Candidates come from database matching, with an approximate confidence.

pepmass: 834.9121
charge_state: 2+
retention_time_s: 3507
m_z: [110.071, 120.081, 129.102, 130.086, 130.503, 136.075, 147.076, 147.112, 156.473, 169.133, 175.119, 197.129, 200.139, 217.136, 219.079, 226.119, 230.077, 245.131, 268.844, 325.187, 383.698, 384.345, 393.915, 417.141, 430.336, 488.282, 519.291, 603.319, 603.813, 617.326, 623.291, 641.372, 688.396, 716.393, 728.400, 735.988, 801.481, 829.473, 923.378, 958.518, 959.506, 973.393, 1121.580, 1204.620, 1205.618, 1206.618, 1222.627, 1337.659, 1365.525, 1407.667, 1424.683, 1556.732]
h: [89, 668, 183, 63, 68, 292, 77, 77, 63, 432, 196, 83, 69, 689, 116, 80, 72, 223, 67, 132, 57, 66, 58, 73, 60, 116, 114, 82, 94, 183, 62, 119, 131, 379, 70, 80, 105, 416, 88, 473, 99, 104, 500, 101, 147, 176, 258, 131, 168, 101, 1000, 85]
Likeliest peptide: IMSDTYEIVEEAIR
Conf.: 99%
Molecular formula: C72H117N17O26S | Calculated monoisotopic mass: 1667.8076 Da | Intensity explained: 58% | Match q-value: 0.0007 | Precursor neutral mass: 1667.810 Da | Order taken from the database: I1-M2, E11-I13
Fragment assignments: 175.119 y1, 488.282 y4, 617.326 y5, 716.393 y6, 829.473 y7, 958.518 y8, 1121.580 y9, 1222.627 y10, 1337.659 y11, 1424.683 y12, 245.131 b2, 1204.620 y10-H2O, 1407.667 y12-NH3, 217.136 a2, 219.079 internal MS, 136.075 imm Y, 1205.618 y10-H2O isotope, 1206.618 y10-H2O 2nd isotope

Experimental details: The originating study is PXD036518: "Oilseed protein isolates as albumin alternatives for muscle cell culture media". Recorded for this sample: organism: Brassica napus; material: rapeseed protein isolate; extract: alkaline extraction, acid precipitation, soluble at pH 7.2, ultrafiltration 3 kDa. The sample was digested using trypsin. Instrument: Orbitrap Exploris 480 (fragmentation by HCD).